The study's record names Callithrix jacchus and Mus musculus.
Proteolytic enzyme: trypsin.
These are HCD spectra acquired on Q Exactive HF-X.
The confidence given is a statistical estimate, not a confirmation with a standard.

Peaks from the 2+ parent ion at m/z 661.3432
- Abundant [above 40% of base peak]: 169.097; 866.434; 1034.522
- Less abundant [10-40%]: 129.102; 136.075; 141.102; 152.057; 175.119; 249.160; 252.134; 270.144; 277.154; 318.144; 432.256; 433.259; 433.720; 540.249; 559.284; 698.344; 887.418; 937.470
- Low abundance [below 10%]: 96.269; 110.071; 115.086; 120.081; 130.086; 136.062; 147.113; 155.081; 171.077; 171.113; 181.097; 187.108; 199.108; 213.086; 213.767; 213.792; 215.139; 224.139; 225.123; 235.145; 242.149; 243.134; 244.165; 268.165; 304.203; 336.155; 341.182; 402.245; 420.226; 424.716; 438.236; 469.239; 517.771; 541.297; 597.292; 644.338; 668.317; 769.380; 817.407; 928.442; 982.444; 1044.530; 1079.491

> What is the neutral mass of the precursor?
The neutral mass is 1320.672 Da, from (m/z − 1.00728) × 2.

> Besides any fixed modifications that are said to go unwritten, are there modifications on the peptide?
No, nothing to report.

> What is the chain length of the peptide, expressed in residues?
Peptide length = 13 residues.

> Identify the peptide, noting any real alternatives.
VSTPAPATSTFSR
Chance of being right: 99%

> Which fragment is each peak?
F immonium at 120.081, b2-H2O at 169.097, TP-CO internal at 171.113, y1 at 175.119, TP-H2O internal at 181.097, b2 at 187.108, TP internal at 199.108, b3-H2O at 270.144, STF-H2O internal at 318.144, STF internal at 336.155, APAT internal at 341.182, y8-H2O²⁺ at 424.716, y8²⁺ at 433.720, b5-H2O at 438.236, y9²⁺ at 469.239, y11-H2O²⁺ at 559.284, y5 at 597.292, y6 at 698.344, y7 at 769.380, y8 at 866.434, y9 at 937.470, y10 at 1034.522

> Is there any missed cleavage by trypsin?
Missed cleavages: none.

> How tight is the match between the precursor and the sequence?
The calculated value is m/z 661.3410, and the resulting error is +3.4 ppm.